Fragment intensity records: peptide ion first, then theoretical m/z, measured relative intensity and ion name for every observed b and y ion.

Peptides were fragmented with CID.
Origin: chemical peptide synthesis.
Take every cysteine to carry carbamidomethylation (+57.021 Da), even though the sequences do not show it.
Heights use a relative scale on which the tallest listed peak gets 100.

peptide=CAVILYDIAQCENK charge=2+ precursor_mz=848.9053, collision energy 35
ion 1140.499: 100 "y9"
ion 1253.583: 71 "y10"
ion 678.288: 63 "y5"
ion 749.325: 62 "y6"
ion 550.229: 60 "y4"
ion 1019.523: 59 "b9"
ion 977.436: 57 "y8"
ion 948.486: 51 "b8"
ion 1366.667: 49 "y11"
ion 1147.582: 45 "b10"
ion 331.143: 42 "b3"
ion 720.375: 35 "b6"
ion 557.312: 31 "b5"
ion 444.228: 25 "b4"
ion 835.402: 21 "b7"
ion 862.409: 19 "y7"
ion 1307.612: 12 "b11"
ion 1436.655: 11 "b12"
ion 1465.736: 7 "y12"
ion 1550.698: 7 "b13"
ion 390.198: 5 "y3"
ion 261.156: 4 "y2"
ion 733.371: 3 "y12++"
ion 683.837: 2 "y11++"
ion 489.221: 1 "y8++"
ion 768.890: 1 "y13++"
ion 627.295: 1 "y10++"
ion 1536.773: 1 "y13"

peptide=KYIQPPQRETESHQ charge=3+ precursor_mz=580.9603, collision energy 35
ion 806.889: 100 "y13++"
ion 797.902: 68 "b13++"
ion 604.786: 27 "y10++"
ion 725.358: 27 "y12++"
ion 685.857: 21 "b11++"
ion 729.373: 17 "b12++"
ion 507.734: 10 "y8++"
ion 371.167: 6 "y3"
ion 668.816: 5 "y11++"
ion 1208.565: 4 "y10"
ion 1014.460: 4 "y8"
ion 556.260: 4 "y9++"
ion 405.250: 3 "b3"
ion 500.210: 3 "y4"
ion 443.704: 2 "y7++"
ion 727.414: 2 "b6"
ion 292.166: 2 "b2"
ion 601.258: 2 "y5"
ion 621.336: 1 "b10++"
ion 284.135: 1 "y2"
ion 506.290: 1 "b8++"
ion 630.361: 1 "b5"
ion 1111.513: 1 "y9"
ion 886.401: 1 "y7"
ion 267.158: 1 "b4++"
ion 855.472: 1 "b7"
ion 301.132: 1 "y5++"
ion 1011.573: 1 "b8"
ion 186.087: 1 "y3++"
ion 1457.738: 1 "b12"
ion 203.128: 1 "b3++"
ion 364.211: 1 "b6++"
ion 1336.624: 1 "y11"
ion 1370.706: 1 "b11"
ion 1449.708: 1 "y12"

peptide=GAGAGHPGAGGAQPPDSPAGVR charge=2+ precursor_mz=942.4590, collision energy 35
ion 1433.713: 100 "y16"
ion 895.463: 71 "y9"
ion 586.331: 64 "y6"
ion 1298.587: 61 "b16"
ion 989.455: 56 "b13"
ion 451.205: 25 "b6"
ion 717.360: 20 "y16++"
ion 1208.602: 16 "y13"
ion 878.430: 15 "y20++"
ion 861.396: 11 "b12"
ion 676.316: 9 "b9"
ion 1336.660: 6 "y15"
ion 1023.522: 6 "y10"
ion 1151.580: 6 "y12"
ion 814.400: 5 "y18++"
ion 849.919: 5 "y19++"
ion 1279.639: 5 "y14"
ion 785.890: 4 "y17++"
ion 733.338: 4 "b10"
ion 777.358: 4 "b19++"
ion 499.299: 4 "y5"
ion 1709.799: 4 "b21"
ion 1385.619: 4 "b17"
ion 798.410: 4 "y8"
ion 1094.559: 3 "y11"
ion 1086.508: 2 "b14"
ion 605.279: 2 "b8"
ion 790.359: 2 "b11"
ion 701.358: 2 "y7"
ion 548.258: 2 "b7"
ion 1553.709: 1 "b19"
ion 913.948: 1 "y21++"
ion 805.869: 1 "b20++"
ion 693.313: 1 "b17++"
ion 331.209: 1 "y3"
ion 1610.731: 1 "b20"
ion 640.323: 1 "y14++"
ion 402.246: 1 "y4"
ion 1627.794: 1 "y18"
ion 274.187: 1 "y2"
ion 1570.772: 1 "y17"
ion 1482.672: 1 "b18"
ion 1183.560: 1 "b15"
ion 592.284: 1 "b15++"
ion 314.146: 1 "b5"
ion 495.231: 1 "b13++"

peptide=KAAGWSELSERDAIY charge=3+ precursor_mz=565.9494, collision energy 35
ion 757.884: 100 "b14++"
ion 701.341: 12 "b13++"
ion 182.081: 6 "y1"
ion 748.854: 2 "y13++"
ion 295.165: 2 "y2"
ion 608.309: 1 "b11++"
ion 548.269: 1 "y9++"
ion 730.352: 1 "b7"
ion 853.405: 1 "y7"
ion 665.823: 1 "b12++"
ion 422.222: 1 "b8++"
ion 530.259: 1 "b10++"
ion 483.748: 1 "y8++"
ion 784.373: 1 "y14++"
ion 766.373: 1 "y6"
ion 465.738: 1 "b9++"
ion 637.330: 1 "y5"
ion 427.206: 1 "y7++"
ion 481.229: 1 "y4"
ion 514.277: 1 "b5"
ion 843.436: 1 "b8"
ion 365.680: 1 "b7++"
ion 366.202: 1 "y3"
ion 713.336: 1 "y12++"
ion 930.468: 1 "b9"
ion 601.309: 1 "b6"
ion 319.169: 1 "y5++"
ion 328.198: 1 "b4"
ion 200.139: 1 "b2"
ion 966.489: 1 "y8"
ion 301.158: 1 "b6++"
ion 1095.532: 1 "y9"
ion 1059.510: 1 "b10"
ion 591.786: 1 "y10++"

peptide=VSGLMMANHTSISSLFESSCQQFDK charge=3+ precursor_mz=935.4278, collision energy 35
ion 903.432: 100 "b17++"
ion 1198.538: 66 "b22++"
ion 999.420: 56 "y8"
ion 912.388: 55 "y7"
ion 881.901: 49 "y15++"
ion 1129.513: 42 "b11"
ion 838.910: 42 "b16++"
ion 1329.585: 42 "b24++"
ion 1329.629: 42 "b13"
ion 1134.508: 40 "b21++"
ion 1272.072: 36 "b23++"
ion 1128.463: 30 "y9"
ion 1275.531: 29 "y10"
ion 825.356: 29 "y6"
ion 1281.077: 27 "y22++"
ion 708.834: 26 "b14++"
ion 1093.495: 23 "y19++"
ion 765.376: 23 "b15++"
ion 665.318: 17 "b13++"
ion 665.325: 17 "y5"
ion 990.464: 16 "b19++"
ion 946.948: 15 "b18++"
ion 537.267: 15 "y4"
ion 1057.976: 14 "y18++"
ion 1242.597: 14 "b12"
ion 638.269: 13 "y10++"
ion 621.802: 13 "b12++"
ion 1529.745: 12 "b15"
ion 781.843: 11 "y13++"
ion 409.208: 11 "y3"
ion 1070.479: 10 "b20++"
ion 1224.535: 8 "y21++"
ion 619.294: 8 "b6"
ion 565.260: 7 "b11++"
ion 941.433: 6 "b9"
ion 1475.647: 5 "y12"
ion 413.182: 5 "y6++"
ion 804.374: 4 "b8"
ion 1676.813: 4 "b16"
ion 471.220: 3 "b9++"
ion 521.744: 3 "b10++"
ion 357.213: 3 "b4"
ion 1562.679: 3 "y13"
ion 333.166: 3 "y5++"
ion 500.214: 2 "y8++"
ion 1675.763: 2 "y14"
ion 1979.920: 2 "b19"
ion 1805.856: 1 "b17"
ion 1388.615: 1 "y11"

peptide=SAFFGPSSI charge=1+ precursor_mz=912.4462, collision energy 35
ion 607.287: 100 "b6"
ion 607.309: 100 "y6"
ion 460.240: 71 "y5"
ion 754.377: 57 "y7"
ion 403.219: 46 "y4"
ion 781.352: 37 "b8"
ion 694.320: 10 "b7"
ion 510.235: 6 "b5"
ion 453.213: 3 "b4"
ion 306.145: 2 "b3"
ion 306.166: 2 "y3"
ion 825.414: 1 "y8"

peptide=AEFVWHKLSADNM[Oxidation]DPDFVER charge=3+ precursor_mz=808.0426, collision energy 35
ion 762.378: 100 "y6"
ion 830.875: 64 "b14++"
ion 988.452: 63 "y16++"
ion 895.412: 41 "y15++"
ion 642.822: 28 "b11++"
ion 550.298: 25 "y4"
ion 877.405: 24 "y7"
ion 1138.483: 20 "y9"
ion 348.155: 15 "b3"
ion 1011.541: 9 "b8"
ion 633.303: 8 "b5"
ion 770.362: 8 "b6"
ion 936.915: 8 "b16++"
ion 773.361: 8 "b13++"
ion 1024.440: 7 "y8"
ion 1037.986: 7 "y17++"
ion 447.224: 7 "b4"
ion 1284.637: 6 "b11"
ion 898.457: 6 "b7"
ion 699.844: 6 "b12++"
ion 403.230: 5 "y3"
ion 1253.510: 5 "y10"
ion 1098.573: 5 "b9"
ion 706.293: 5 "y12++"
ion 665.325: 5 "y5"
ion 381.693: 4 "y6++"
ion 662.777: 4 "y11++"
ion 304.162: 4 "y2"
ion 879.401: 4 "b15++"
ion 569.745: 3 "y9++"
ion 1059.983: 3 "b18++"
ion 1010.449: 3 "b17++"
ion 1411.579: 3 "y12"
ion 1324.547: 2 "y11"
ion 585.309: 2 "b10++"
ion 512.724: 2 "y8++"
ion 506.274: 2 "b8++"
ion 1169.610: 2 "b10"
ion 1524.663: 1 "y13"
ion 549.790: 1 "b9++"
ion 1660.742: 1 "b14"
ion 1398.680: 1 "b12"
ion 439.206: 1 "y7++"
ion 1652.758: 1 "y14"
ion 449.732: 1 "b7++"
ion 333.166: 1 "y5++"
ion 385.685: 1 "b6++"
ion 1176.042: 1 "y19++"

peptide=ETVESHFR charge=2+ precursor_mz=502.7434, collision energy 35
ion 546.241: 100 "b5"
ion 546.278: 100 "y4"
ion 675.321: 90 "y5"
ion 387.698: 79 "y6++"
ion 774.389: 51 "y6"
ion 459.209: 46 "b4"
ion 459.246: 46 "y3"
ion 322.187: 45 "y2"
ion 438.222: 35 "y7++"
ion 175.119: 12 "y1"
ion 683.299: 11 "b6"
ion 338.164: 11 "y5++"
ion 830.368: 10 "b7"
ion 231.098: 9 "b2"
ion 330.166: 4 "b3"
ion 273.643: 4 "y4++"
ion 875.437: 3 "y7"
ion 342.153: 2 "b6++"